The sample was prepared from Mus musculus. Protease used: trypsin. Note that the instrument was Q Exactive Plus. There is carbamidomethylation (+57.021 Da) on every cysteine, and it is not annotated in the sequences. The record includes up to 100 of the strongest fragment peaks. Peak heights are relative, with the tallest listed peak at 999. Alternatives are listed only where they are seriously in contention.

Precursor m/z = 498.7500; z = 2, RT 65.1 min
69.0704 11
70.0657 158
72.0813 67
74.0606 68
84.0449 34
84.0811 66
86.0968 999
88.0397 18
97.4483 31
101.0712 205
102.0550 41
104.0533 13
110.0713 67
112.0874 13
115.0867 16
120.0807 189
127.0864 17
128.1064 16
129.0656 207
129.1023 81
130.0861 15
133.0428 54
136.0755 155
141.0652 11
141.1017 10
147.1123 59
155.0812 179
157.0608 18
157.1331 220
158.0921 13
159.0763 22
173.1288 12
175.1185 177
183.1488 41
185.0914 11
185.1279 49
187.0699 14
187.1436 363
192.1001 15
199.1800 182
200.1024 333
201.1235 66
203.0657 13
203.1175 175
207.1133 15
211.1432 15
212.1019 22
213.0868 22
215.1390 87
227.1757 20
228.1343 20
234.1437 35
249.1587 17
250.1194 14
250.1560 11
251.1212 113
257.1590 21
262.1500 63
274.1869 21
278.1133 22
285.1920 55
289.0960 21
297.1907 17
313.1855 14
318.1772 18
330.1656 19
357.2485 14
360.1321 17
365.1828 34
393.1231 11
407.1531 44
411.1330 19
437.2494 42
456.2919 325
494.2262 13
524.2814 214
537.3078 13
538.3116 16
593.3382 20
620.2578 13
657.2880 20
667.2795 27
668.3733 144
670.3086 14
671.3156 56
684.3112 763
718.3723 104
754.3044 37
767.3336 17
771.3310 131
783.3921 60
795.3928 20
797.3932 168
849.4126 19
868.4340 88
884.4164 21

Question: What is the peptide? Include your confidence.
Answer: {"GAAICSYVR": 0.99}

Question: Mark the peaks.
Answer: 175.1185 -> y_1+, 274.1869 -> y_2+, 437.2494 -> y_3+, 524.2814 -> y_4+, 684.3112 -> y_5+, 797.3932 -> y_6+, 868.4340 -> y_7+, 129.0656 -> b_2+, 200.1024 -> b_3+, 313.1855 -> b_4+, 158.0921 -> y_1-NH3+, 257.1590 -> y_2-NH3+, 667.2795 -> y_5-NH3+, 101.0712 -> a_2+, 285.1920 -> a_4+, 157.1331 -> AI-CO internal, 185.1279 -> AI internal, 393.1231 -> CSY-H2O internal, 411.1330 -> CSY internal, 72.0813 -> Imm-V, 86.0968 -> Imm-L/I, 112.0874 -> Imm-R-NH3, 133.0428 -> Imm-C(cam), 136.0755 -> Imm-Y
Likely also present: TLDPDPAIR, 2+, precursor 499.27. Ions: 215.1390 -> b_2+, 330.1656 -> b_3+, 456.2919 -> y_4+, 668.3733 -> y_6+, 783.3921 -> y_7+